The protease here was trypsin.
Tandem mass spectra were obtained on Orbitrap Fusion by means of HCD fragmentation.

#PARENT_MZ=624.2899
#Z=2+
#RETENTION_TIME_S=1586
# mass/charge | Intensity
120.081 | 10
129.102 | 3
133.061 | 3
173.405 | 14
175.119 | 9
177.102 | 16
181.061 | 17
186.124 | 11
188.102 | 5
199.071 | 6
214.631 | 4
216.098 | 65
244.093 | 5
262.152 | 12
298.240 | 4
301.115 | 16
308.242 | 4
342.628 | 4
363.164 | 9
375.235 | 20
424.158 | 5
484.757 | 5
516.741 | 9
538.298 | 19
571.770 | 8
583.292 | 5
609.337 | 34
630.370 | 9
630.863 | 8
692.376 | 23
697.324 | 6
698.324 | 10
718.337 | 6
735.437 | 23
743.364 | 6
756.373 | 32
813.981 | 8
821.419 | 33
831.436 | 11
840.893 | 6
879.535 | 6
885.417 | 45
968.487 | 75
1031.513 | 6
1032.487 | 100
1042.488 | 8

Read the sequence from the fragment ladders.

Precursor neutral mass is 1246.565 Da (m/z 624.2899, charge state 2+).

The y ions, taken from the C-terminus, build up from water plus a proton (19.018):
y1 175.119: +156.101 = R
y2 262.152: +87.033 = S
y3 375.235: +113.083 = L/I
y4 538.298: +163.063 = Y
y5 609.337: +71.039 = A
y6 756.373: +147.036 = M(+15.99)
y7 885.417: +129.044 = E
y8 1032.487: +147.070 = F
Beyond the last y ion, up to the whole peptide (MH+): 215.09 = maybe N + T, or Q + S; order not shown

Stepping through the b ions from the N-terminus, beginning from a proton (1.007):
b2 216.098: +215.091 = maybe N + T, or Q + S; order not shown
b3 363.164: +147.066 = F

That gives <215.091>FEM(+15.99)AYLSR; these steps do not settle the rest. Leu and Ile weigh the same, so both are written L.

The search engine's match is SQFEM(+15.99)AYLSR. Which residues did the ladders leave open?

SQ weighs 215.091, for the gap of 215.091.
Peptide mass: 1246.565 Da (calculated).

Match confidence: secure, 99%
Identified fragments: 1032.49 (y8) | 968.49 (y8-CH4SO) | 216.10 (b2) | 885.42 (y7) | 609.34 (y5) | 821.42 (y7-CH4SO) | 756.37 (y6) | 692.38 (y6-CH4SO) | 375.24 (y3) | 538.30 (y4) | 262.15 (y2) | 120.08 (imm(F)) | 516.74 (y8²⁺) | 175.12 (y1) | 363.16 (b3) | 571.77 (y9-H2O²⁺) | 199.07 (b2-NH3) | 188.10 (a2)